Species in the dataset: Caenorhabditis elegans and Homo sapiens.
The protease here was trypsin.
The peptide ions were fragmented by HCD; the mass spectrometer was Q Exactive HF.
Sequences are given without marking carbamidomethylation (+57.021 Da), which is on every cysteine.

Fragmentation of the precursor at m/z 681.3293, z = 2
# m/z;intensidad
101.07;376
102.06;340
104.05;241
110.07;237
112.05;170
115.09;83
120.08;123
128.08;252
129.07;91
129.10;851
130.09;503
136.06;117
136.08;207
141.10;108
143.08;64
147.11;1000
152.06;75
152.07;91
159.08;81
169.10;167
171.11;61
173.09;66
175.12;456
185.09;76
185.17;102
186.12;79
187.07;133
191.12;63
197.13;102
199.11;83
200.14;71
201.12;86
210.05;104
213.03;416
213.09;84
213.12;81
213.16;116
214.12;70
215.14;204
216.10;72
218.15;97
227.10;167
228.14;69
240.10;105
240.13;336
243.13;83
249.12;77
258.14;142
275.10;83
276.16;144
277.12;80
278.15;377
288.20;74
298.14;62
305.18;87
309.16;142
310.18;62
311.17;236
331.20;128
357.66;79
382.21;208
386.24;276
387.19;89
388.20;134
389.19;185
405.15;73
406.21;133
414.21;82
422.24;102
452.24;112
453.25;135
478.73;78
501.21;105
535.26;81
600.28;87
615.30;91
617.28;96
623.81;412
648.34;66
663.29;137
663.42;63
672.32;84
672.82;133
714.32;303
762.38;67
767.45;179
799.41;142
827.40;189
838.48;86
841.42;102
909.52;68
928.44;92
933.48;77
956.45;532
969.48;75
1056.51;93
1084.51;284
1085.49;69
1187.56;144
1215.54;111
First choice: DNRDVNLEQMK (near certain)
Chemical formula: C54H92N18O21S
Calculated mass: 1360.6405 Da
Precursor mass error: +2.6 ppm
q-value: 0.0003
Protein: ATPase family AAA domain-containing protein 3 (atad-3, Q20748)
Residues: 199-209
Species: Caenorhabditis elegans
Explained peaks:
- 101.07: Imm-Q
- 102.06: Imm-E
- 104.05: Imm-M
- 129.10: y1-H2O
- 130.09: y1-NH3
- 147.11: y1
- 278.15: y2
- 357.66: b6 2+
- 388.20: y3-H2O
- 389.19: y3-NH3
- 406.21: y3
- 414.21: b7 2+
- 478.73: b8 2+
- 501.21: b4
- 535.26: y4
- 600.28: b5
- 615.30: y10-NH3 2+
- 623.81: y10 2+
- 648.34: y5
- 672.32: parent-H2O 2+
- 672.82: parent-NH3 2+
- 714.32: b6
- 762.38: y6
- 799.41: a7
- 827.40: b7
- 928.44: a8
- 956.45: b8
- 1056.51: a9
- 1084.51: b9
- 1187.56: a10
- 1215.54: b10